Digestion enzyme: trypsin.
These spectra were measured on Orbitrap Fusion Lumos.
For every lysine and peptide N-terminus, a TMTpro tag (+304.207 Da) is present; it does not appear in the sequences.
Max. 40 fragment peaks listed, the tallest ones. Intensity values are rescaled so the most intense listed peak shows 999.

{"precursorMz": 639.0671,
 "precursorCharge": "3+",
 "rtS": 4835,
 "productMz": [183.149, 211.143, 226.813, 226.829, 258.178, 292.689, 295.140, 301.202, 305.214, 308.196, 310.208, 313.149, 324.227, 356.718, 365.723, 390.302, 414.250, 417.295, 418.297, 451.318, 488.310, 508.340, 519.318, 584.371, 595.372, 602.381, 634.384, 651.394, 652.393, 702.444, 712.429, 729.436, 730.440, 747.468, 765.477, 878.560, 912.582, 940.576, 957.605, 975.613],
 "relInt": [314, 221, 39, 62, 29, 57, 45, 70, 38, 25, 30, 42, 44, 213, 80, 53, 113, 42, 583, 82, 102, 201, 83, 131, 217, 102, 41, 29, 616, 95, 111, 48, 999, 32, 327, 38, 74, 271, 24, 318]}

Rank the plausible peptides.
LPSQPLPIIGSGK
Assignment confidence: 0.99

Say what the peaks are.
183.149 is int PL-CO, 211.143 is int PL, 295.140 is int PSQ-H2O, 305.214 is tag ion, 308.196 is int PLP, 313.149 is int PSQ, 324.227 is int LPI, 390.302 is a1, 418.297 is b1, 451.318 is y1, 488.310 is y7++, 508.340 is y2, 584.371 is b3-H2O, 595.372 is y3, 602.381 is b3, 634.384 is y4-H2O, 652.393 is y4, 702.444 is a4, 712.429 is b4-H2O, 730.440 is b4, 747.468 is y5-H2O, 765.477 is y5, 878.560 is y6, 912.582 is a6, 940.576 is b6, 957.605 is y7-H2O, 975.613 is y7

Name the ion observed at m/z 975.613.
m/z: 975.613 | Ion: y7 | Description: the last 7 residues (PIIGSGK), charge 1+

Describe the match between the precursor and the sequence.
The theoretical value, m/z 639.0673, yields a relative error of -0.2 ppm.

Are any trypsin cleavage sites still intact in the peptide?
No site was missed.

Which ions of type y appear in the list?
y1, y2, y3, y4, y5, y6 and y7.